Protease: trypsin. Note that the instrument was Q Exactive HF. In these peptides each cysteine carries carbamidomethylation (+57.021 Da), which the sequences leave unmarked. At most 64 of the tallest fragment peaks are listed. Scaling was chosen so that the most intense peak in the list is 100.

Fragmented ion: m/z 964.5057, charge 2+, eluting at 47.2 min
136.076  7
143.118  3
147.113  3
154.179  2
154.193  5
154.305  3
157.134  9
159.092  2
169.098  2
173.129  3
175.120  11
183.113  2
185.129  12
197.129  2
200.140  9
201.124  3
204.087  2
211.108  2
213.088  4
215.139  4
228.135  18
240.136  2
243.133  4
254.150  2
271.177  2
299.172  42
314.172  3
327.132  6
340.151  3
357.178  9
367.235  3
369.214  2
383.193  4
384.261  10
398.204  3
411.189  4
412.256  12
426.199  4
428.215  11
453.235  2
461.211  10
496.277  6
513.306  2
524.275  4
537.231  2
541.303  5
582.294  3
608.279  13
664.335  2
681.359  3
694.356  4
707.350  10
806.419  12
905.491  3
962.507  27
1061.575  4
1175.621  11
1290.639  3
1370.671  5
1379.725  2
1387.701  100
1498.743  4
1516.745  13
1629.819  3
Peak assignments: a2 = 157.134, y1 = 175.120, b2 = 185.129, int(LN-CO) = 200.140, int(PD) = 213.088, int(LE-CO) = 215.139, int(LN) = 228.135, int(LE) = 243.133, a3 = 271.177, b3 = 299.172, int(PDN) = 327.132, int(NLE) = 357.178, a4 = 384.261, b4 = 412.256, int(PDNV) = 426.199, y4 = 461.211, a5 = 513.306, b5-NH3 = 524.275, b5 = 541.303, y5 = 608.279, y13^2+ = 694.356, y6 = 707.350, y7 = 806.419, y8 = 905.491, y9 = 962.507, y10 = 1061.575, y11 = 1175.621, y12 = 1290.639, y13-NH3 = 1370.671, y13 = 1387.701, y14-H2O = 1498.743, y14 = 1516.745, y15 = 1629.819
Rank 1: ALNLEPDNVGVVVFGNDR, probability 99%
Modifications: none | Precursor error: +8.8 ppm | Share of listed intensity explained: 80% | Cleavages seen: 14 of 17 | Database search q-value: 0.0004 | Precursor neutral mass: 1926.997 Da | Residues the ladder does not order: A1-L2, G15-D17